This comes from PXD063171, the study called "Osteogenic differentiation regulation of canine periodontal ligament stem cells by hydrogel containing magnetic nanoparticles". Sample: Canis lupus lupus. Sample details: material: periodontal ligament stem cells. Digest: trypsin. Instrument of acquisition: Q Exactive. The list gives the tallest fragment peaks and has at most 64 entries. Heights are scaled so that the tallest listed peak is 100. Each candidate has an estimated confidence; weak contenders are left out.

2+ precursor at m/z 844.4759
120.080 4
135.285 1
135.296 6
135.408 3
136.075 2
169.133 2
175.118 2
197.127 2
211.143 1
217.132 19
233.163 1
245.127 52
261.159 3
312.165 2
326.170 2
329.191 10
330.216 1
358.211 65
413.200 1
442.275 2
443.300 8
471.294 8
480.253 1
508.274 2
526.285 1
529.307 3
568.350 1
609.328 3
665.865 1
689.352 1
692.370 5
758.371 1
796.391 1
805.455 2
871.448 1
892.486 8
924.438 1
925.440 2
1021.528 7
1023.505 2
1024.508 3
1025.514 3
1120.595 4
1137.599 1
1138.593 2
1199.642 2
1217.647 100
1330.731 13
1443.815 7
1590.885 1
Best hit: PFLLPVESIYSIPGR (99%)
PTMs: none
Formula: C81H126N18O21
Neutral mass: 1686.937 Da
Labelled peaks: y1 175.118; y3 329.191; y4 442.275; y5 529.307; y6 692.370; y7 805.455; y8 892.486; y9 1021.528; y10 1120.595; y11 1217.647; y11^2 609.328; y12 1330.731; y12^2 665.865; y13 1443.815; y14 1590.885; b2 245.127; b3 358.211; b4 471.294; b5 568.350; y3-17 312.165; y11-18 1199.642; a2 217.132; a3 330.216; a4 443.300; int. PV-28 169.133; int. PV 197.127; int. LP 211.143; int. FL-28 233.163; int. FL 261.159; int. PVE 326.170; int. PVES 413.200; int. PVESI 526.285; int. PVESIY 689.352; F immonium 120.080; Y immonium 136.075